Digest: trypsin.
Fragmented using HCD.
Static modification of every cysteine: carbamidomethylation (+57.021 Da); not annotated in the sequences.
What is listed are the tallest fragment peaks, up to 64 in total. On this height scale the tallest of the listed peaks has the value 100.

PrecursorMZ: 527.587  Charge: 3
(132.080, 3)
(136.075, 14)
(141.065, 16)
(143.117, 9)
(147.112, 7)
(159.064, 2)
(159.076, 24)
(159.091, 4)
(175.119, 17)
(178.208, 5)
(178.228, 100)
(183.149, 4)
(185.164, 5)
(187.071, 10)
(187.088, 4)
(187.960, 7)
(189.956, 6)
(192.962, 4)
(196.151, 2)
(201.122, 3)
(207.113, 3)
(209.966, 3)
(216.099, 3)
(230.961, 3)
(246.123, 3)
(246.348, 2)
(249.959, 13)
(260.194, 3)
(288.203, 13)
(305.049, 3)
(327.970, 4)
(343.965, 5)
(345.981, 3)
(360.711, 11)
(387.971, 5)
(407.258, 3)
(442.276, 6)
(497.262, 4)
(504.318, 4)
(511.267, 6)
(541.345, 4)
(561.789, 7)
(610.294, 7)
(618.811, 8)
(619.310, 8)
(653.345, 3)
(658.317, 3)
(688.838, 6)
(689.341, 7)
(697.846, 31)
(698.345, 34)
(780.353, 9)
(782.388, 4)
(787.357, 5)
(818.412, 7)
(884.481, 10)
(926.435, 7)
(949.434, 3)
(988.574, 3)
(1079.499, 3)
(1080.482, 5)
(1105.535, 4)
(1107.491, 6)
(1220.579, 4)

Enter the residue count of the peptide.
It has 13 residues.

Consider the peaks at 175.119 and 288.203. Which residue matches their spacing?
Here the gap is 113.084, a match for leucine or isoleucine (L/I) with its residue mass of 113.084.

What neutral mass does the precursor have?
It is 1579.739 Da, since (m/z − 1.00728) × 3 gives that value.

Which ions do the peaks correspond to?
y1+ +R at 175.119 | y2+ +L at 288.203 | y5++ +RFE at 360.711 | y7++ +WD at 511.267 | y8++ +T at 561.789 | y9++ +N at 618.811 | y11++ +GT at 697.846 | b2+ +GE at 187.071 | y6-NH3+ at 818.412 | y8-NH3+ at 1105.535 | y9-NH3++ at 610.294 | y11-H2O++ at 688.838 | a2+ at 159.076 | a3+ at 216.099 | imm. W at 159.091 | y9++ isotope at 619.310 | y11-H2O++ isotope at 689.341 | y11++ isotope at 698.345

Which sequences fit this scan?
  GEGTNTWDRFELR, confident, 99%

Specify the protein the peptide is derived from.
Small ribosomal subunit protein uS10z/uS10x (RPS20A, P49200), residues 76 to 88 (shared; other genes: 4).

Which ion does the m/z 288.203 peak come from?
The identity of the m/z 288.203 peak is y2+: the last 2 residues (LR), charge 1+.

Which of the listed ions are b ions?
b2.

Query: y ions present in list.
y1, y2, y5, y7, y8, y9 and y11.